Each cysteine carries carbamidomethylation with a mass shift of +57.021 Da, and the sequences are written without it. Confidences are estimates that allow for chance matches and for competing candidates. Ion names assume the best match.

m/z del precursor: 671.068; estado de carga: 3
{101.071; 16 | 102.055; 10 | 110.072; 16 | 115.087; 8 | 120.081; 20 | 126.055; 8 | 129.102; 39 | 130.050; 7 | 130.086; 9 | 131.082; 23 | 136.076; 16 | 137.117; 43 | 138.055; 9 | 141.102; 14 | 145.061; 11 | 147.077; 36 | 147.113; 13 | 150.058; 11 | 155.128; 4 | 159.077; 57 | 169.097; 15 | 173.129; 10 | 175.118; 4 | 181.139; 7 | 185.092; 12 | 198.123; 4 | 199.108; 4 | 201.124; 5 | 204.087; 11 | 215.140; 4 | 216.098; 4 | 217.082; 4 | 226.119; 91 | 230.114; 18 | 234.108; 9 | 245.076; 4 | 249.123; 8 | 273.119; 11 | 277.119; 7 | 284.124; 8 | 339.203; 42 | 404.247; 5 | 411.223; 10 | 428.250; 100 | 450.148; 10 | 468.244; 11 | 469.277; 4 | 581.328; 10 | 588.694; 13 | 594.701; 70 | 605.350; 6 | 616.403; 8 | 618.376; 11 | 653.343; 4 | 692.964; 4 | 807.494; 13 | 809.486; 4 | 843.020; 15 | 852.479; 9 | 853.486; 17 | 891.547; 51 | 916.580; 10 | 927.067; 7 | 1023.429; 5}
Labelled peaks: 147.113 y1 +K, 404.247 y4 +GTV, 616.403 y6 +VL, 916.580 y9 +ATK, 692.964 y13^2+, 807.494 y16^2+ +GGD, 843.020 y17^2+ +A, 891.547 y18^2+ +P, 594.701 y18^3+, 927.067 y19^2+ +A, 618.376 y19^3+, 159.077 b2 +SA, 230.114 b3 +A, 129.102 y1-H2O, 130.086 y1-NH3, 131.082 a2, 226.119 internal PAG
Sequences that fit:
1. SAAPAGGDKKVIATKVLGTVK [fairly confident]
Modifications: none
Molecular formula: C89H159N25O27
Theoretical neutral mass: 2010.1837 Da
Matched intensity: 42%
Bonds covered: 9 of 20
Precursor neutral mass: 2010.182 Da
Residues whose order the peaks leave open: S1-A2, G6-D8, K9-I12, A13-K15, V16-L17, G18-V20

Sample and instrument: organism=Homo sapiens. The peptide ions were fragmented by HCD.